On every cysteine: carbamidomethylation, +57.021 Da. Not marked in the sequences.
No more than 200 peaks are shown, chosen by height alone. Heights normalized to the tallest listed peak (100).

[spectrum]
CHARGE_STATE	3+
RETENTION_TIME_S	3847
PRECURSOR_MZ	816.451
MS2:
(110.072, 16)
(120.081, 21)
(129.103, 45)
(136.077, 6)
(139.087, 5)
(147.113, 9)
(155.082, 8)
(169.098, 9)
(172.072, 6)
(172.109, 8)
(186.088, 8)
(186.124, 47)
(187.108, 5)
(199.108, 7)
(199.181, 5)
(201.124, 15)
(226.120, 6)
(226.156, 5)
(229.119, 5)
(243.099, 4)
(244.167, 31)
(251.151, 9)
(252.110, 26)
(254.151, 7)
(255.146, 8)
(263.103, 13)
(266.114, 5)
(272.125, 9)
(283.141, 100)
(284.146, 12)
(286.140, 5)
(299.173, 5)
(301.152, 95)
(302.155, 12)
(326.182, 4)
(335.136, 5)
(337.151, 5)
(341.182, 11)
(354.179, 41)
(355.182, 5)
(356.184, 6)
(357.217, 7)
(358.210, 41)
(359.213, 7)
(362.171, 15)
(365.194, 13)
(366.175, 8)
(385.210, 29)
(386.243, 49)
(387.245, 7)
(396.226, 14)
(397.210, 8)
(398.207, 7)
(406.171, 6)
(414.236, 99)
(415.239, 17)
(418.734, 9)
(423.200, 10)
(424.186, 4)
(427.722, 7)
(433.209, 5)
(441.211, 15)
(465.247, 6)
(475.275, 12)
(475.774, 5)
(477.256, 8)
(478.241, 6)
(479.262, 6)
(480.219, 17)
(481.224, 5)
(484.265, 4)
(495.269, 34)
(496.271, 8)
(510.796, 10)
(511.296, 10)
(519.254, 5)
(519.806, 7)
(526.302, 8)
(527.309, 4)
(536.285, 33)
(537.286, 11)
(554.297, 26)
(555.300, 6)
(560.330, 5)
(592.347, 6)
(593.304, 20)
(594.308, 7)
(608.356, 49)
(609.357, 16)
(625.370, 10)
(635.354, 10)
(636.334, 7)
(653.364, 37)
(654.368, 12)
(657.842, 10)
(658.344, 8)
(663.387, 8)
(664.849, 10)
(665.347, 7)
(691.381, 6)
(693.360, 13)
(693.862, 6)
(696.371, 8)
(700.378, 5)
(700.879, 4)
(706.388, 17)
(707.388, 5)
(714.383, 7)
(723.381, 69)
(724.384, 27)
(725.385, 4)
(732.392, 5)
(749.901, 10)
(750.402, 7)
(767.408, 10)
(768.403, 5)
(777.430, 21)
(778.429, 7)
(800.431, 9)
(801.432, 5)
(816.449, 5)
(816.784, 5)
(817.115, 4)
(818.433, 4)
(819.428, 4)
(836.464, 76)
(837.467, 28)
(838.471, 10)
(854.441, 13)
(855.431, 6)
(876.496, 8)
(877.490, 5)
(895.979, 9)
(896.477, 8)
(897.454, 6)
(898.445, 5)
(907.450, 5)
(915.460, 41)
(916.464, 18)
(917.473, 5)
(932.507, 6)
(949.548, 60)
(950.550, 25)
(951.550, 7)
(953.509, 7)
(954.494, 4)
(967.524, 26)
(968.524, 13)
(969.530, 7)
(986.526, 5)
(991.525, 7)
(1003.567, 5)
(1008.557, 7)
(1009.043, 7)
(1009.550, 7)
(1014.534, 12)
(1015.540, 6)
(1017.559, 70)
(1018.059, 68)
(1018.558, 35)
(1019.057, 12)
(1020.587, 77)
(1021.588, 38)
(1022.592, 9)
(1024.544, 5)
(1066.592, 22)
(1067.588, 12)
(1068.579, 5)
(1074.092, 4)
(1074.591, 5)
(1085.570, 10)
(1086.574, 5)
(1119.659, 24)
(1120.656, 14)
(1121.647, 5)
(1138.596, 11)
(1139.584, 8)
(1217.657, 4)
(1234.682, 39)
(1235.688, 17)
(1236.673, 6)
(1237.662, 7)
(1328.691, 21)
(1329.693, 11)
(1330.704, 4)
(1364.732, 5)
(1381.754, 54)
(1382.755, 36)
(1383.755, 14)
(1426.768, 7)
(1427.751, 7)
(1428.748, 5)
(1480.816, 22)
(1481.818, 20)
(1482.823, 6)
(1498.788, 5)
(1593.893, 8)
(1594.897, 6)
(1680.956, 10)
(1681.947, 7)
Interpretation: GKDIPGQASLVFDVALLDLHNPK
Confidence in the match: confident
Not ruled out: n/a
Chemical formula: C111H179N29O33
Calculated mass: 2446.3220 Da
Backbone bonds with an ion: 19 of 22
Protein's organism: Homo sapiens
Matched peaks:
- y1 +K, 147.113
- y2 +P, 244.167
- y3 +N, 358.210
- y4 +H, 495.269
- y5 +L, 608.356
- y6 +D, 723.381
- y7 +L, 836.464
- y7^2, 418.734
- y8 +L, 949.548
- y8^2, 475.275
- y9 +A, 1020.587
- y9^2, 510.796
- y10 +V, 1119.659
- y10^2, 560.330
- y11 +D, 1234.682
- y12 +F, 1381.754
- y12^2, 691.381
- y13 +V, 1480.816
- y14 +L, 1593.893
- y16^2 +AS, 876.496
- y19^2 +PGQ, 1017.559
- y20^2 +I, 1074.092
- b2 +GK, 186.124
- b3 +D, 301.152
- b4 +I, 414.236
- b7 +PGQ, 696.371
- b8 +A, 767.408
- b9 +S, 854.441
- b9^2, 427.722
- b10 +L, 967.524
- b10^2, 484.265
- b11 +V, 1066.592
- b13 +FD, 1328.691
- b13^2, 664.849
- b14 +V, 1427.751
- b14^2, 714.383
- b15 +A, 1498.788
- b15^2, 749.901
- y1-H2O, 129.103
- y2-H2O, 226.156
- y3-NH3, 341.182
- y4-H2O, 477.256
- y4-NH3, 478.241
- y9-NH3, 1003.567
- y11-NH3, 1217.657
- y12-NH3, 1364.732
- y19-H2O^2, 1008.557
- y19-NH3^2, 1009.043
- b2-NH3, 169.098
- b3-H2O, 283.141
- b4-H2O, 396.226
- b4-NH3, 397.210
- b4-NH3^2, 199.108
- a4, 386.243
- parent^3, 816.449
- int(PG), 155.082
- int(GQ), 186.088
- int(SL), 201.124
- int(DI), 229.119
- int(LH), 251.151
- int(HN), 252.110
- int(FD), 263.103
- int(DVA), 286.140
- int(PGQA), 354.179
- int(KDI), 357.217
- int(VFD), 362.171
- int(LHN), 365.194
- int(DLH), 366.175
- int(FDVA), 433.209
- int(PGQAS), 441.211
- int(LDLH), 479.262
- int(DLHN), 480.219
- int(PGQASL), 554.297
- imm. H, 110.072
- imm. F, 120.081
- b3-H2O+i, 284.146
- b3+i, 302.155
- int(PGQA)+i, 355.182
- y3+i, 359.213
- a4+i, 387.245
- b4+i, 415.239
- y8^2+i, 475.774
- int(DLHN)+i, 481.224
- y4+i, 496.271
- y9^2+i, 511.296
- int(PGQASL)+i, 555.300
- y5+i, 609.357
- b13^2+i, 665.347
- y6+i, 724.384
- y6+2i, 725.385
- b15^2+i, 750.402
- parent^3+i, 816.784
- parent^3+2i, 817.115
- y7+i, 837.467
- y7+2i, 838.471
- y8+i, 950.550
- y8+2i, 951.550
- b10+i, 968.524
- b10+2i, 969.530
- y19-NH3^2+i, 1009.550
- y19^2+i, 1018.059
- y19^2+2i, 1018.558
- y19^2+3i, 1019.057
- y9+i, 1021.588
- y9+2i, 1022.592
- b11+i, 1067.588
- y20^2+i, 1074.591
- y10+i, 1120.656
- y11+i, 1235.688
- b13+i, 1329.693
- b13+2i, 1330.704
- y12+i, 1382.755
- y12+2i, 1383.755
- b14+i, 1428.748
- y13+i, 1481.818
- y13+2i, 1482.823
- y14+i, 1594.897

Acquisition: The sample under study is from Homo sapiens. Fragmentation technique: HCD.